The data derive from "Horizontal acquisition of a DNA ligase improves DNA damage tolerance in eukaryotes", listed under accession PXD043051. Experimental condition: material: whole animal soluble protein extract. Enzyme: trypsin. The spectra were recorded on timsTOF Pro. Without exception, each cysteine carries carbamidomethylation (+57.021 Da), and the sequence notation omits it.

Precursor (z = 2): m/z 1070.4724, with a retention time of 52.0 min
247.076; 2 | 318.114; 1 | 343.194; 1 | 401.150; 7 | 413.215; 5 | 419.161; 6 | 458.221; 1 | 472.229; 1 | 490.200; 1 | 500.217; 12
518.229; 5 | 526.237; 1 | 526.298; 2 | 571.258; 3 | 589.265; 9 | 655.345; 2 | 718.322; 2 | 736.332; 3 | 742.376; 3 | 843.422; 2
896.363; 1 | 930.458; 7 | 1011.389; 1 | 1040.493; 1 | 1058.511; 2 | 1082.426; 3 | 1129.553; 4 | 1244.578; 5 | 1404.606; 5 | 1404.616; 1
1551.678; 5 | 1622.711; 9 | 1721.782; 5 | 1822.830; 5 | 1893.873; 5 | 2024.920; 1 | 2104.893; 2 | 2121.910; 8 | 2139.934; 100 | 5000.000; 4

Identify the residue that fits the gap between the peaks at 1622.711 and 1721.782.
Observed 99.071, residue mass 99.068, matched to valine (V).

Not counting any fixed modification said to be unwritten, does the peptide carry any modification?
No, nothing to report.

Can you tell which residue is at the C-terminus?
Lysine (K)

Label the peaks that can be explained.
2139.934	precursor
500.217	b5-H2O
1622.711	y14
589.265	b6
401.150	b4-H2O
930.458	y8
419.161	b4
1551.678	y13
413.215	y3
1721.782	y15
1822.830	y16
1404.606	y12
1893.873	y17
1244.578	y11
518.229	b5
1129.553	y10
736.332	b7
742.376	y6
1082.426	b10
571.258	b6-H2O
843.422	y7
526.298	y4
718.322	b7-H2O
655.345	y5
1058.511	y9
247.076	b2
1011.389	b9
318.114	b3
2024.920	y18
1040.493	y9-H2O
896.363	b8

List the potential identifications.
DMATVAFCDAQSTSEIHEK
Conf.: confident, 99%
Close rivals: none close

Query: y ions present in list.
y3, y4, y5, y6, y7, y8, y9, y10, y11, y12, y13, y14, y15, y16, y17 and y18.

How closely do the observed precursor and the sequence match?
The theoretical m/z is 1070.4697, which gives an error of +2.5 ppm.